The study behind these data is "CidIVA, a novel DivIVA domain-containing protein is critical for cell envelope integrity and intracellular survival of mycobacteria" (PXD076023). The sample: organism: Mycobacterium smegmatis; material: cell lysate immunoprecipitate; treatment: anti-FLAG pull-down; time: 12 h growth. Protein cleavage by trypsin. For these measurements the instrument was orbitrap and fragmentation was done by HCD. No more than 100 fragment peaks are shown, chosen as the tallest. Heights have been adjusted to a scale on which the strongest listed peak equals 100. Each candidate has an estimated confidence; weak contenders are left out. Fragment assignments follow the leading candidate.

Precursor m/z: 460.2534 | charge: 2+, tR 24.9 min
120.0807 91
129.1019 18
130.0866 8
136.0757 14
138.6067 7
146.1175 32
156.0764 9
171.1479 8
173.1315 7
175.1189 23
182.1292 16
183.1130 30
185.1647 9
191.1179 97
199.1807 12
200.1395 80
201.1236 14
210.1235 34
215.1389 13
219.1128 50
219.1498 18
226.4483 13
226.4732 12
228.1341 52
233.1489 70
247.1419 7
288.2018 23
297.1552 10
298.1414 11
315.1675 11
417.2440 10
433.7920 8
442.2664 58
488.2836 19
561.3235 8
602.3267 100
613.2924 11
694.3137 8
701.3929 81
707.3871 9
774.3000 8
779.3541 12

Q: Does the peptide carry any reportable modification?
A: The answer is no.

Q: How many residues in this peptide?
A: Residues: 8.

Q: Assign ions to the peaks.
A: [(120.0807, "immonium F"), (175.1189, "y1"), (191.1179, "a2"), (219.1128, "b2"), (219.1498, "internal FV-28"), (247.1419, "internal FV"), (288.2018, "y2"), (417.2440, "y3"), (488.2836, "y4"), (602.3267, "y5"), (701.3929, "y6")]

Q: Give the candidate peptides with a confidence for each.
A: AFVNAELR (99%)

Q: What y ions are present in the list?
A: y1, y2, y3, y4, y5 and y6.

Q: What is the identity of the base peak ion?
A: mz=602.3267; ion=y5; description=the last 5 residues (NAELR), charge 1+